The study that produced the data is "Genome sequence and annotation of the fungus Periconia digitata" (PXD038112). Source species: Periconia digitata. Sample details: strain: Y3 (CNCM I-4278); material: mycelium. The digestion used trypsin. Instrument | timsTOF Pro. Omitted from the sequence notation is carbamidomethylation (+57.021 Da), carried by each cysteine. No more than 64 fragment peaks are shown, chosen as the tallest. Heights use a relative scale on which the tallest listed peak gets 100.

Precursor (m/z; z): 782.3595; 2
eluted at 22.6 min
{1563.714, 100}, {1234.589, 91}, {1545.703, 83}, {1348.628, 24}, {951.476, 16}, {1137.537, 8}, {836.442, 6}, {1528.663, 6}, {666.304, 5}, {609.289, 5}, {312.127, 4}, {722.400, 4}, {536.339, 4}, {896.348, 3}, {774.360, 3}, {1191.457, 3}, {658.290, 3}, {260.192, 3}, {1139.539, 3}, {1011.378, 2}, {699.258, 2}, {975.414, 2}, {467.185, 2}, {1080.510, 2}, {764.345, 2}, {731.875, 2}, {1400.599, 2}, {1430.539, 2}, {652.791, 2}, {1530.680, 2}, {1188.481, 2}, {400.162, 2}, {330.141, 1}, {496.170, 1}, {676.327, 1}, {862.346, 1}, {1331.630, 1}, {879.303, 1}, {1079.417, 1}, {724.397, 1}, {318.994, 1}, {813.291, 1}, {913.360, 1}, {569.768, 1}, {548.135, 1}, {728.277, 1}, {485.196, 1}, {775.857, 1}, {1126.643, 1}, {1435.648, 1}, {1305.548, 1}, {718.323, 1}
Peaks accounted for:
mz,ion
260.19,y_2
536.34,y_4
722.40,y_6
836.44,y_7
951.48,y_8
1080.51,y_9
1137.54,y_10
1234.59,y_11
1348.63,y_12
1435.65,y_13
718.32,y_13(2+)
330.14,b_3
728.28,b_7
913.36,b_9
1191.46,b_11
609.29,y_11-NH3(2+)
1331.63,y_12-NH3
666.30,y_12-NH3(2+)
312.13,b_3-H2O
467.19,b_5-NH3
896.35,b_9-NH3
1011.38,b_10-NH3
1400.60,b_13-NH3
1563.71,parent
Best match: QSNPGEDNADYLLK (prob. 0.99)
Mods: none
Elemental formula: C66H102N18O26
Monoisotopic mass: 1562.7213 Da
Mass error: -10.7 ppm
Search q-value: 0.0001
Stretches of unproven order: L13-K14